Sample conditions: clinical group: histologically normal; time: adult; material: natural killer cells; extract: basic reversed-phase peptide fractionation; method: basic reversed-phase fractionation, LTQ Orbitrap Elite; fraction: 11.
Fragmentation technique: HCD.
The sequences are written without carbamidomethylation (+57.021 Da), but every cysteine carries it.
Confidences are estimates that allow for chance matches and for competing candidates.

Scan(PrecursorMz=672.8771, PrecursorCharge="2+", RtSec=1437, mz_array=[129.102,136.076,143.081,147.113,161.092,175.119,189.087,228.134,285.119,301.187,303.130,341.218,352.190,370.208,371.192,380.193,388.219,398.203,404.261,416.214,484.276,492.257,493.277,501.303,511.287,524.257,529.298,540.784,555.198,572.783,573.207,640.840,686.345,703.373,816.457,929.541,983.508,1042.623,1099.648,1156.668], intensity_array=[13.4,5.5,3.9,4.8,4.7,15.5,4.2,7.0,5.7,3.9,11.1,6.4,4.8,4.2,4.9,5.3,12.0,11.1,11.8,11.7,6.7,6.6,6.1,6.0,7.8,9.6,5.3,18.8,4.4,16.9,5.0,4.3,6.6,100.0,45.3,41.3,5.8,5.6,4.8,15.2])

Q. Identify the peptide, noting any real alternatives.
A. STGGLLLPSDTKR - almost certain, 99%

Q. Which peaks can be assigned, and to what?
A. 161.092 -> a2, 175.119 -> y1, 189.087 -> b2, 228.134 -> internal GGL, 285.119 -> b4-18, 303.130 -> b4, 341.218 -> internal GGLL, 352.190 -> y6(2+), 388.219 -> a5, 398.203 -> b5-18, 404.261 -> y3, 416.214 -> b5, 501.303 -> a6, 511.287 -> b6-18, 529.298 -> b6, 686.345 -> y6-17, 703.373 -> y6, 816.457 -> y7, 929.541 -> y8, 1042.623 -> y9, 1099.648 -> y10, 1156.668 -> y11

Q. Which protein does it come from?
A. X-ray repair cross-complementing protein 6 (XRCC6, P12956), residues 306 to 318.

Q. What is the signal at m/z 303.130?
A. m/z 303.130 is identified as b4, representing the first 4 residues (STGG), charge 1+.

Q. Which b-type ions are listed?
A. b2, b4, b5 and b6.